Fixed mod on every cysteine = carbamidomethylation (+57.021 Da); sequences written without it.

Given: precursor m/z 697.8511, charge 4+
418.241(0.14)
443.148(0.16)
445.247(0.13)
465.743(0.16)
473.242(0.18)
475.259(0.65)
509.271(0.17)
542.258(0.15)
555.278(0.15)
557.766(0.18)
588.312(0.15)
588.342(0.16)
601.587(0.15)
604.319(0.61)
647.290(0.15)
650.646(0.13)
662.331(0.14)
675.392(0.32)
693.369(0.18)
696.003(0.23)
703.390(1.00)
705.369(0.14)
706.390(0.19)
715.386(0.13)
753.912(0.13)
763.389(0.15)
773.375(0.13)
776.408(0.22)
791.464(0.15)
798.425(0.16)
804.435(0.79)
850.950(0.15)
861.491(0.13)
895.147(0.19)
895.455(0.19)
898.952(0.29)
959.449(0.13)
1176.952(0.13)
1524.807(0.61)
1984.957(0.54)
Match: IRGGYGVTGNDSSPDFLYLSTIGN(deam)KR
Confidence: favoured, 80%
Assigned peaks:
418.241(0.14) <y3>
443.148(0.16) <?>
445.247(0.13) <?>
465.743(0.16) <?>
473.242(0.18) <int. PDFL>
475.259(0.65) <y4>
509.271(0.17) <?>
542.258(0.15) <?>
555.278(0.15) <?>
557.766(0.18) <?>
588.312(0.15) <?>
588.342(0.16) <y5>
601.587(0.15) <?>
604.319(0.61) <b6>
647.290(0.15) <?>
650.646(0.13) <?>
662.331(0.14) <y18(3+)>
675.392(0.32) <a7>
693.369(0.18) <?>
696.003(0.23) <y19(3+)>
703.390(1.00) <b7>
705.369(0.14) <y12-H2O(2+)>
706.390(0.19) <?>
715.386(0.13) <?>
753.912(0.13) <y13-H2O(2+)>
763.389(0.15) <?>
773.375(0.13) <?>
776.408(0.22) <?>
791.464(0.15) <?>
798.425(0.16) <?>
804.435(0.79) <b8>
850.950(0.15) <?>
861.491(0.13) <?>
895.147(0.19) <?>
895.455(0.19) <?>
898.952(0.29) <y16-NH3(2+)>
959.449(0.13) <?>
1176.952(0.13) <?>
1524.807(0.61) <y13>
1984.957(0.54) <y18>

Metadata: The sample was obtained from Flavobacterium johnsoniae. Conditions of this sample: medium: CYE medium. The proteins were cleaved with trypsin. Note that the instrument was timsTOF Pro.